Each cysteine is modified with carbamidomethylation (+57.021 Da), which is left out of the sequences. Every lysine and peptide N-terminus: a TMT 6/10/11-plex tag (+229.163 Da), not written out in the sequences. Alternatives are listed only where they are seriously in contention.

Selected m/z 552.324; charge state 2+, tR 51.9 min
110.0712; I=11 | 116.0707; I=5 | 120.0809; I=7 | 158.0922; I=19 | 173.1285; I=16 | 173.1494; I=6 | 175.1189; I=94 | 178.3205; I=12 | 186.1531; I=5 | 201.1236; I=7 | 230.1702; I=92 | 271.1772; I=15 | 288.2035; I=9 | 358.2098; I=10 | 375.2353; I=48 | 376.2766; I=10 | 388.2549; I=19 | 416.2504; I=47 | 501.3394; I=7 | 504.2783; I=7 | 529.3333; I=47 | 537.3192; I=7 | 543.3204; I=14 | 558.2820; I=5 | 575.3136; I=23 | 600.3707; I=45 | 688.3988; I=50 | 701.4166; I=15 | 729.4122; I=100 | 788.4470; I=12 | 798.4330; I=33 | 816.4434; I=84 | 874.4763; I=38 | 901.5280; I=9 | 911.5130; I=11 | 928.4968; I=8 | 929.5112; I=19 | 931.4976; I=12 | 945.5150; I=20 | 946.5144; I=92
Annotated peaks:
y1 +R: 175.1189
y2 +I: 288.2035
y3 +S: 375.2353
y4 +E: 504.2783
y5 +A: 575.3136
y6 +L: 688.3988
b1 +W: 416.2504
b2 +L: 529.3333
b3 +A: 600.3707
b4 +E: 729.4122
b5 +S: 816.4434
y1-17: 158.0922
y2-17: 271.1772
y3-17: 358.2098
b5-18: 798.4330
b6-18: 911.5130
a1: 388.2549
a2: 501.3394
a4: 701.4166
a5: 788.4470
precursor-18^2: 543.3204
internal-SI-28: 173.1285
internal-SI: 201.1236
whole tag: 230.1702
Call: WLAESIR
Estimated confidence: highly likely, 90%
Runners-up: WLAESLR [less likely, 5%]
Mass alone cannot separate the I and L versions.
Modifications: only the fixed ones; Chemical formula: C48[13C]4H83N12[15N]O13; Calculated monoisotopic mass: 1102.6338 Da; Measured neutral mass: 1102.633 Da; Order not shown by the fragments: none

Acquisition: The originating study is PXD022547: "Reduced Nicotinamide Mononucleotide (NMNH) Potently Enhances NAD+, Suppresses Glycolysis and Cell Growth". Sample species: Homo sapiens. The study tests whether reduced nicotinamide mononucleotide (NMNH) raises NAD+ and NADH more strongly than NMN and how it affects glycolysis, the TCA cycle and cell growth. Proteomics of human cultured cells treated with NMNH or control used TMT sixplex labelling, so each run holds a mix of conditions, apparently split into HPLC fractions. The sample: material: cultured cells. Enzyme: trypsin. Instrument: Orbitrap Fusion Lumos (fragmentation by HCD).